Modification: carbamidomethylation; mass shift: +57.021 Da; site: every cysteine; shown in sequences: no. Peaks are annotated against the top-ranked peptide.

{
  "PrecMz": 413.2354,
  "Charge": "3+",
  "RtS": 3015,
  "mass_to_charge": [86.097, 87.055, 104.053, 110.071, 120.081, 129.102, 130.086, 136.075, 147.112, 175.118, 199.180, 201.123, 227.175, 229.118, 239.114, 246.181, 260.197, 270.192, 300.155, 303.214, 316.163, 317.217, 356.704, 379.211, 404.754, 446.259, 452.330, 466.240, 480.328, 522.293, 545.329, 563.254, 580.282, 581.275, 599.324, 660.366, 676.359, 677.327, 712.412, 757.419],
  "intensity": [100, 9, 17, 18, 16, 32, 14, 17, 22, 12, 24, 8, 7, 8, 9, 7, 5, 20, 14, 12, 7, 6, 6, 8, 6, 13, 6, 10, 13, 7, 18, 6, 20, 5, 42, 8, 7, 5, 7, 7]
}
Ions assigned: 86.097 [imm. L/I], 87.055 [imm. N], 110.071 [imm. H], 129.102 [y1-H2O], 130.086 [y1-NH3], 147.112 [y1], 239.114 [b2], 246.181 [y2], 300.155 [int IDA], 317.217 [y3], 466.240 [b4], 545.329 [y5], 563.254 [b5-NH3], 580.282 [b5]
Peptide call: HTLNNLIDAVK
Chance of being right: 0.99
Mods: none; Formula: C54H92N16O17; Calculated monoisotopic mass: 1236.6826 Da; Precursor mass error: +1.4 ppm; Share of listed intensity explained: 49%; Cleavages seen: 7 of 10; Precursor neutral mass: 1236.684 Da

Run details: Protein digestion was performed with trypsin. Acquired on Q Exactive HF-X with HCD.